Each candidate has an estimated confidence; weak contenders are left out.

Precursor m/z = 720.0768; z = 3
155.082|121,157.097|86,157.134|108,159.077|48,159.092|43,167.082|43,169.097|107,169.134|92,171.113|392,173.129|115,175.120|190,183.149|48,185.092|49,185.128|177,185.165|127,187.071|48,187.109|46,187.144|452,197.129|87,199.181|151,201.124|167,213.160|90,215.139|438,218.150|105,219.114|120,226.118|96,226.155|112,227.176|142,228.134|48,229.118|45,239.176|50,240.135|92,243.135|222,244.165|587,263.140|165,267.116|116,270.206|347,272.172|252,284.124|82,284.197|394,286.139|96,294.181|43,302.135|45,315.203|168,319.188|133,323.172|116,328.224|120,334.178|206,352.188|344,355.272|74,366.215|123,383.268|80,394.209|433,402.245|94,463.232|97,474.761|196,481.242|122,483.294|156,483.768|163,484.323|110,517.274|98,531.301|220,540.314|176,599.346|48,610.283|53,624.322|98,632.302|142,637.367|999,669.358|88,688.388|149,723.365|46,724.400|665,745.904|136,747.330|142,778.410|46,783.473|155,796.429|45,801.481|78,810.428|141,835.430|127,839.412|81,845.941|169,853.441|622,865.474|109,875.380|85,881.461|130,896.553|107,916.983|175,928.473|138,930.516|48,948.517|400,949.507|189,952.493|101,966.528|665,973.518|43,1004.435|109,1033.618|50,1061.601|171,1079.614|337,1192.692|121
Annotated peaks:
mz,ion
637.367,y7
966.528,b10
724.400,y8
853.441,y9
244.165,y2
187.144,int. TL-CO
215.139,int. TL
394.209,int. PGPAA
948.517,b10-H2O
284.197,b3
171.113,b2
1079.614,b11
243.135,int. LE
531.301,y11-H2O++
474.761,y10-H2O++
949.507,b10-NH3
185.128,int. AL
540.314,y6
1061.601,b11-H2O
315.203,y3
201.124,int. VT
483.768,y10++
483.294,y5
199.181,int. LL-CO
688.388,y14-NH3++
227.176,int. LL
319.188,y7++
835.430,y9-H2O
185.165,int. LV-CO
1192.692,b12
155.082,int. GP
328.224,int. TLL
323.172,int. PGPA
173.129,int. VT-CO
226.155,y2-H2O
865.474,b9
157.134,int. AL-CO
169.097,int. PA
226.118,int. GPA
240.135,int. PAA
169.134,int. PV-CO
213.160,int. LV
669.358,b7
197.129,int. PV
157.097,int. SP-CO
383.268,b4
355.272,a4
185.092,int. SP
167.082,int. SP-H2O
Shortlist:
  VALVNDGPVTLLLESPGPAAPK (prob. 99%)
Molecular formula: C98H164N24O30
Calculated monoisotopic mass: 2157.2045 Da
Intensity explained: 67%
Bonds covered: 15 of 21
From protein: D-aminoacyl-tRNA deacylase (dtd, Q1DDE5)
Species: Myxococcus xanthus

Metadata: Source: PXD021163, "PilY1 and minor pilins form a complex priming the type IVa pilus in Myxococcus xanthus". Sampled organism(s): Myxococcus xanthus DK 1622. Sample details: strain: DK1622 derivative. Digest: trypsin. Which instrument? Q Exactive.